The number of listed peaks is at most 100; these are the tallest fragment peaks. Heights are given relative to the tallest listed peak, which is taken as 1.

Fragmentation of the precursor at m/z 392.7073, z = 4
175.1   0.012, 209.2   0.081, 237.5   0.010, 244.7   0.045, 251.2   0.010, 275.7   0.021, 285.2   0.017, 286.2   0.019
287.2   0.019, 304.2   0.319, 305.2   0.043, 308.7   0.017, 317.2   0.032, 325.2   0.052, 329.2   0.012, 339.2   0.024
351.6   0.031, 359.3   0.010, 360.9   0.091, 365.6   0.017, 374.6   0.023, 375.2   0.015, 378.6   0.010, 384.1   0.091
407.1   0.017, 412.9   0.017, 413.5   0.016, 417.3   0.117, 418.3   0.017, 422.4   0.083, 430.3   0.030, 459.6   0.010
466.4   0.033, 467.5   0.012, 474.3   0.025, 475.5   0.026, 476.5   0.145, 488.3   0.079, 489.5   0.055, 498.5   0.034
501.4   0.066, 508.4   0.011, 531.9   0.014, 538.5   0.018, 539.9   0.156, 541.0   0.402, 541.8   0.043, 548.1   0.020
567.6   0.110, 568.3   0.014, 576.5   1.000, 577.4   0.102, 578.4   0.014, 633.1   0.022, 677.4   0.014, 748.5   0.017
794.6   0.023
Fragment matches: y2 304.2; y3 417.3; y3^2 209.2; y4 488.3; y4^2 244.7; y9^2 498.5; y10^2 548.1; b4 474.3; b7^2 384.1; b9^2 476.5; b10^2 541.0; b10^3 360.9; b11^2 576.5; b12^2 633.1; b12^3 422.4; b11-H2O^2 567.6; a3 317.2; y3 isotope 418.3
Top hit: KESEVGHAIEAIER
Assignment confidence: 99%
Mods: none
Formula: C66H110N20O24
Precursor error: -0.1 ppm
Explained intensity: 72%
Bond coverage: 7 of 13
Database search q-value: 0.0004
Neutral mass: 1566.800 Da
Order taken from the database: K1-E4, G6-H7, A8-I9, E13-R14

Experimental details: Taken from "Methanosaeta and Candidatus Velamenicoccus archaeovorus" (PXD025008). Experimental condition: run type: fraction series; organism: Methanosaeta and Candidatus Velamenicoccus archaeovorus (enrichment culture); material: cells; medium: methanogenic medium with limonene as carbon source; fraction: gel slice 10. enzyme=trypsin. Fragmentation was carried out by CID, with LTQ Orbitrap Velos as the instrument. Fragment m/z values are accurate only to about 0.5.